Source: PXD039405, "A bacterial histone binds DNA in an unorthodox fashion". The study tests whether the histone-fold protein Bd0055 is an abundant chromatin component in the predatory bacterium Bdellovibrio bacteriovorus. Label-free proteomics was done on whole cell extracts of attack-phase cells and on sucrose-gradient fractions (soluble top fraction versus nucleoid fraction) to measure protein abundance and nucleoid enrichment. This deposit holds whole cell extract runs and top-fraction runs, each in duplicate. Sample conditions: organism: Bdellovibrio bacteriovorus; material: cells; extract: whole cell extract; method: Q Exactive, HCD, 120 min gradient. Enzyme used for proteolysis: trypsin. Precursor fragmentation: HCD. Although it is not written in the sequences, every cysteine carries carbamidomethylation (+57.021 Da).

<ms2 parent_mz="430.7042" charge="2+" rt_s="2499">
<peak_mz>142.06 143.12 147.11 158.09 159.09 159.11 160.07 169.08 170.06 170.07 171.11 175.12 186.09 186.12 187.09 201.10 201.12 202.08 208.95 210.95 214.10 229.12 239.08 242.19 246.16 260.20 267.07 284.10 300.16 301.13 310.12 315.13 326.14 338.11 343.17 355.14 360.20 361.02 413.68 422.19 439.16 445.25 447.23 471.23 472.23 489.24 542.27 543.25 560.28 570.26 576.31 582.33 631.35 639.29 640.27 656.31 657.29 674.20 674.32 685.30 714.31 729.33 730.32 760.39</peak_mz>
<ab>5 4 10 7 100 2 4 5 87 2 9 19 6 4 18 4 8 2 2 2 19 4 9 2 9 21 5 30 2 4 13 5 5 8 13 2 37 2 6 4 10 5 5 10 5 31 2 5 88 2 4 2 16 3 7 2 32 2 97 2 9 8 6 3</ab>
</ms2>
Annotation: 175.12 y1; 246.16 y2; 360.20 y3; 489.24 y4; 560.28 y5; 674.32 y6; 301.13 b2; 158.09 y1-NH3; 343.17 y3-NH3; 471.23 y4-H2O; 542.27 y5-H2O; 543.25 y5-NH3; 656.31 y6-H2O; 657.29 y6-NH3; 284.10 b2-NH3; 355.14 b3-NH3; 422.19 prec-NH3++; 186.09 internal NA; 315.13 internal NAE; 159.09 Imm-W
Call: WNAENAR
Estimated confidence: 99%
Modified residues: none | Elemental formula: C36H53N13O12 | Theoretical neutral mass: 859.3937 Da | Explained intensity: 59% | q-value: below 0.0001 | Precursor neutral mass: 859.394 Da